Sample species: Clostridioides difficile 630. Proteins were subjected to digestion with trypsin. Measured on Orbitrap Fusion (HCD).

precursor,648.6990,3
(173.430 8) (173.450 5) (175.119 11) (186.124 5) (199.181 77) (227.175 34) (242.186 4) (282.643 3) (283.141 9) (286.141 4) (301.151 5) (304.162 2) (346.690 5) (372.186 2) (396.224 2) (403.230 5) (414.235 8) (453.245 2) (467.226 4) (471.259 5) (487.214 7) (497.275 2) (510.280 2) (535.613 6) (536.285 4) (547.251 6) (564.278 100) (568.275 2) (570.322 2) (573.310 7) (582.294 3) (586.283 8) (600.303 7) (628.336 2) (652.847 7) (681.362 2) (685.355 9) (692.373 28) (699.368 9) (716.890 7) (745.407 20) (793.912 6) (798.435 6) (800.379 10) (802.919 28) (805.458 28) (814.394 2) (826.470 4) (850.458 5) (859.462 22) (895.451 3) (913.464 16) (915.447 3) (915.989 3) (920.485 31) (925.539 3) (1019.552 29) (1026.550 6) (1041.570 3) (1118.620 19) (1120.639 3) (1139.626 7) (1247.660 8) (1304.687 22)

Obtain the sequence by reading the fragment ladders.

The precursor is at m/z 648.6990, its charge is 3+, and its neutral mass is 1943.075 Da.

y ladder, read from the C-terminal end, beginning with water plus a proton (19.018):
y1 175.119: +156.101 = R
y2 304.162: +129.043 = E
y3 467.226: +163.064 = Y
y4 564.278: +97.052 = P
y5 692.373: +128.095 = K
y6 805.458: +113.085 = L/I
y7 920.485: +115.027 = D
y8 1019.552: +99.067 = V
y9 1118.620: +99.068 = V
y10 1247.660: +129.040 = E
y11 1304.687: +57.027 = G
From: last y ion; to: whole peptide (MH+); difference: 639.40 = an unresolved gap

From a start of one proton (1.007), the b ions read from the N-terminal end:
b2 227.175: +226.168 = a gap consistent with L/I + L/I
b ion 826.470: +599.295 = an unresolved gap
b ion 925.539: +99.069 = V
b ion 1139.626: +214.087 = a gap that could be D + V

The complement of y 1304.687 lies 413.23 from b 227.175: an unresolved gap

Sequence with mass gaps: [226.168 Da][413.23 Da]GEVVDLKPYER. L is written for L/I.

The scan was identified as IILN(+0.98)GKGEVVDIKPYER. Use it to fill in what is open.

226.168 Da is II, whose residues add up to 226.168.
413.23 Da is LN(+0.98)GK, whose residues add up to 413.227.
The peptide's calculated mass is 1943.073 Da.

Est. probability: 0.99
Fragment ions: y1 = 175.119, internal GK = 186.124, a2 = 199.181, b2 = 227.175, internal IK = 242.186, y4²⁺ = 282.643, internal LN(+0.98)G = 286.141, internal N(+0.98)GK = 301.151, y2 = 304.162, y5²⁺ = 346.690, internal GKGE = 372.186, y6²⁺ = 403.230, internal LN(+0.98)GK = 414.235, y3 = 467.226, y8²⁺ = 510.280, y14³⁺ = 535.613, y4-NH3 = 547.251, y4 = 564.278, b11²⁺ = 570.322, y15³⁺ = 573.310, y11²⁺ = 652.847, y5 = 692.373, y12²⁺ = 716.890, y13²⁺ = 745.407, y14-H2O²⁺ = 793.912, y14²⁺ = 802.919, y6 = 805.458, b8 = 826.470, y15-H2O²⁺ = 850.458, y15²⁺ = 859.462, y7 = 920.485, b9 = 925.539, y8 = 1019.552, y9 = 1118.620, b11 = 1139.626, y10 = 1247.660, y11 = 1304.687